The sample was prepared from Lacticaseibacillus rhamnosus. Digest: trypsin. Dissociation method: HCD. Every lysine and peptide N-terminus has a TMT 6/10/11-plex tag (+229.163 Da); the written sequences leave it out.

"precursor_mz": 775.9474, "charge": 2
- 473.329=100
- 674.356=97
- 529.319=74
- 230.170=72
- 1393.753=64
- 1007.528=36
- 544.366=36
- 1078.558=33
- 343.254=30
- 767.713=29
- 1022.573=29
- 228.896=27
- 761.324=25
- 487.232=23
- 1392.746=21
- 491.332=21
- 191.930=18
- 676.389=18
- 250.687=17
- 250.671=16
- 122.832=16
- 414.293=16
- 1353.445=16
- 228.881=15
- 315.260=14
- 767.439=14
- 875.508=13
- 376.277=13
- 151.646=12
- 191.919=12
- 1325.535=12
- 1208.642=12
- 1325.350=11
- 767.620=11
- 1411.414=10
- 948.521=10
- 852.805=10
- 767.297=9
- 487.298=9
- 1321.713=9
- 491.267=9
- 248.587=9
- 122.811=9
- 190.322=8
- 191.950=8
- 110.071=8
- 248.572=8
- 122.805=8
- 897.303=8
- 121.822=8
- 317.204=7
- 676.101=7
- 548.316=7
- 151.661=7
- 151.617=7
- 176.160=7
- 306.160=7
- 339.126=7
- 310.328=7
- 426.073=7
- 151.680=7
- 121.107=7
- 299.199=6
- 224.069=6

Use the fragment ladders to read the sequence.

With m/z 775.9474 and charge 2+, the precursor has a neutral mass of 1549.880 Da.

With water plus a proton (19.018) as the starting point, the y ladder from the C-terminus reads:
y1 376.277: +357.259 = K(+229.16)
y2 473.329: +97.052 = P
y3 544.366: +71.037 = A
y(n) 875.508: +331.142 = a gap, left open
y(n) 1022.573: +147.065 = F
y(n) 1208.642: +186.069 = possibly W, or A + D, or E + G
From the final y ion to the full peptide (MH+): 342.25 = L/I with the terminal +229.16

For the b series, read from the N-terminus and start from a proton (1.007):
b1 343.254: +342.247 = L/I with the terminal +229.16
b2 414.293: +71.039 = A
b3 529.319: +115.026 = D
b4 676.389: +147.070 = F
b(n) 1007.528: +331.139 = a gap, left open
b(n) 1078.558: +71.030 = A
Last b ion to whole peptide (MH+, less water): 454.32 = possibly K(+229.16) + P

Result: LADF(331.139 Da)APK, incomplete where a mass is shown. Any L could be I.

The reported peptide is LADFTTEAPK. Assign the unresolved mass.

TTE weighs 331.138, for the gap of 331.139.
Its calculated mass is 1549.876 Da, and the precursor gives 1549.880.

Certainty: secure
Peak annotations: 230.170 -> tag ion, 315.260 -> a1, 343.254 -> b1, 376.277 -> y1, 414.293 -> b2, 473.329 -> y2, 529.319 -> b3, 544.366 -> y3, 676.389 -> b4, 767.439 -> p-NH3++, 875.508 -> y6, 1007.528 -> b7, 1022.573 -> y7, 1078.558 -> b8, 1208.642 -> y9